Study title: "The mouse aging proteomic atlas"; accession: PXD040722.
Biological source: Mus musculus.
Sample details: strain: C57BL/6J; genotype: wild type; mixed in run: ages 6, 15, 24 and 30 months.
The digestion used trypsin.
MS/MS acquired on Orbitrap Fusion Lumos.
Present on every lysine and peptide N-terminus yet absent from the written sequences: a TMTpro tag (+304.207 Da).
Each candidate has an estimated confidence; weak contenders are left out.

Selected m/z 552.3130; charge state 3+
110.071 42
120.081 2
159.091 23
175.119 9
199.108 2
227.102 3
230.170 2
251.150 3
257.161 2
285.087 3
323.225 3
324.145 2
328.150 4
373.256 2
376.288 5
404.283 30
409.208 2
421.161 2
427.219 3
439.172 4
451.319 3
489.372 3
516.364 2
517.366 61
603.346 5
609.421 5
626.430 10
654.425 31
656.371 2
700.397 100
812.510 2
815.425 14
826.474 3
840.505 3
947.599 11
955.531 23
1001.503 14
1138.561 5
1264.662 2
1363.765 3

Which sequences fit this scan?
VLHWDPETVVR
Posterior probability: 99%

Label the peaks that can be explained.
ion	m/z
imm(H)	110.071
imm(W)	159.091
y1	175.119
int. PE-CO	199.108
int. PE	227.102
int. LH	251.150
y2-NH3	257.161
int. HW	324.145
int. PET	328.150
y3	373.256
a1	376.288
b1	404.283
int. PETV	427.219
int. HWD	439.172
a2	489.372
b2	517.366
y5	603.346
a3	626.430
b3	654.425
y6	700.397
a4	812.510
y7	815.425
b4	840.505
b5	955.531
y8	1001.503
y9	1138.561
b8-H2O	1264.662

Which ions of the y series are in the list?
y1, y3, y5, y6, y7, y8 and y9.

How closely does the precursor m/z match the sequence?
Using the theoretical m/z of 552.3127, one obtains an error of +0.5 ppm.